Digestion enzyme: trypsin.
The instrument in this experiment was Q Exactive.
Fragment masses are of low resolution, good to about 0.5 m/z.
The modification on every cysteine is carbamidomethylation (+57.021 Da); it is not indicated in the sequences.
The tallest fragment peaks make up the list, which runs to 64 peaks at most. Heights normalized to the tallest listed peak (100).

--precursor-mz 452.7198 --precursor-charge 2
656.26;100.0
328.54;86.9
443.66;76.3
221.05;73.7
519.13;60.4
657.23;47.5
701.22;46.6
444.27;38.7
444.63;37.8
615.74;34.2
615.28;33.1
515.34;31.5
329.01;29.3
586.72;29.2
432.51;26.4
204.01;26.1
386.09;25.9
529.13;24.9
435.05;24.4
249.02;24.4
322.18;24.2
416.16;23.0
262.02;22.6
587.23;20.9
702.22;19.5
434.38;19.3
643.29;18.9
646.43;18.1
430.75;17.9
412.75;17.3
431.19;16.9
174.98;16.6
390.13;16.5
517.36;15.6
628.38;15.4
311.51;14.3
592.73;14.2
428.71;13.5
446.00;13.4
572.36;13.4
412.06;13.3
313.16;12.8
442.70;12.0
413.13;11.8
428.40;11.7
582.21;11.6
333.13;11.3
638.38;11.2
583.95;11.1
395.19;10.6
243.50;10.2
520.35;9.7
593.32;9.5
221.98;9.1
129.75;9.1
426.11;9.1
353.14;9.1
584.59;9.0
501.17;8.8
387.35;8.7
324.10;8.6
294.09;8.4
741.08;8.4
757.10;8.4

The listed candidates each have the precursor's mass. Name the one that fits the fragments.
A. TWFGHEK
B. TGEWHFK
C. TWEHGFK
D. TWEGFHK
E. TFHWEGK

TFHWEGK, listed as E.

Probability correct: 0.90
Marked peaks:
204.01  y2
333.13  y3
519.13  y4
656.26  y5
328.54  y5++
249.02  b2
386.09  b3
701.22  b5
501.17  y4-H2O
221.05  a2
443.66  parent-H2O++
657.23  y5 13C
702.22  b5 13C